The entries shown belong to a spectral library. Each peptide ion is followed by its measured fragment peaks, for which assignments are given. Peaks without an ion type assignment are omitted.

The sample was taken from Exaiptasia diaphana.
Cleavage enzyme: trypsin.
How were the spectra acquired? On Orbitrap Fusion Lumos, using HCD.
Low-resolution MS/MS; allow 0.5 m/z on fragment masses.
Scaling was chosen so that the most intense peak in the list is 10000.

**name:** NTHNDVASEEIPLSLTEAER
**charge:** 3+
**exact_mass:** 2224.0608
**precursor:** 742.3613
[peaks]
175.12 (rel. 2796) [y1]
199.13 (rel. 1385) [b2-17]
216.19 (rel. 1275) [b2]
353.23 (rel. 1187) [b3]
357.21 (rel. 1099) [y3-18]
504.37 (rel. 1019) [y4]
582.29 (rel. 1372) [b5]
605.39 (rel. 1706) [y5]
629.49 (rel. 1044) [y11^2]
681.39 (rel. 1956) [b6]
682.28 (rel. 983) [b6 M+1]
700.39 (rel. 1031) [y6-18]
718.46 (rel. 1410) [y6]
724.44 (rel. 1215) [a7]
752.42 (rel. 1690) [b7]
805.51 (rel. 3851) [y7]
806.38 (rel. 1653) [y7 M+1]
821.38 (rel. 1022) [b8-18]
839.39 (rel. 1021) [b8]
918.58 (rel. 1591) [y8]
919.68 (rel. 1051) [y8 M+1]
968.48 (rel. 1595) [b9]
969.47 (rel. 997) [b9 M+1]
1015.61 (rel. 10000) [y9]
1016.58 (rel. 5288) [y9 M+1]
1097.50 (rel. 3144) [b10]
1098.51 (rel. 2109) [b10 M+1]
1210.60 (rel. 995) [b11]
$$$$
Est. probability: 99%